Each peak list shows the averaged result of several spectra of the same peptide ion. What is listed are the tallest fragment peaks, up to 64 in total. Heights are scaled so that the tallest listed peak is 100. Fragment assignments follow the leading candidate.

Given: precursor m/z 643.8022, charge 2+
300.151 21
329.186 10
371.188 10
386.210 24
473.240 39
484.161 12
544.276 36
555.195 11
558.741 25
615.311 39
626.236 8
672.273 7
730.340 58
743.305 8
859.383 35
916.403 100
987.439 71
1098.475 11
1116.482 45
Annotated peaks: 329.186 -> y3 +PGR, 386.210 -> y4 +G, 473.240 -> y5 +S, 544.276 -> y6 +A, 615.311 -> y7 +A, 730.340 -> y8 +D, 859.383 -> y9 +E, 916.403 -> y10 +G, 987.439 -> y11 +A, 1116.482 -> y12 +E, 558.741 -> y12(2+), 300.151 -> b3 +AVE, 371.188 -> b4 +A, 672.273 -> b7 +GED, 743.305 -> b8 +A, 1098.475 -> y12-18
Proposed sequence: AVEAGEDAASGPGR 99%
Share of listed intensity explained: 95%; Cleavages seen: 10 of 13

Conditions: Derived from Zea mays. Fragmentation: CID.